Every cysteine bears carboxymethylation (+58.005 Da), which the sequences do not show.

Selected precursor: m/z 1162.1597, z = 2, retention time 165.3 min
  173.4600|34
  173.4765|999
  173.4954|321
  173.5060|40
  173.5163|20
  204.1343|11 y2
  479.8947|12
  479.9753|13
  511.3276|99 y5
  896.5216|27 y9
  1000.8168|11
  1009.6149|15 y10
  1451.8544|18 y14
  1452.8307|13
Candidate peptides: {"SSGLDLSLVTDLLLGQSLPPLGK": 0.60, "none of these": 0.40}

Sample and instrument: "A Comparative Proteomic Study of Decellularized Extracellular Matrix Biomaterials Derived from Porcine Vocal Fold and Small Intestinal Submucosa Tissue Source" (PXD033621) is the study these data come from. The sample derives from Sus scrofa. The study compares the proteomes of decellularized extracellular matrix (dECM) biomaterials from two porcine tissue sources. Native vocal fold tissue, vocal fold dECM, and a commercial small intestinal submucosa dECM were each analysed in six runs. Cleaved with trypsin. The spectra were recorded on Orbitrap Fusion.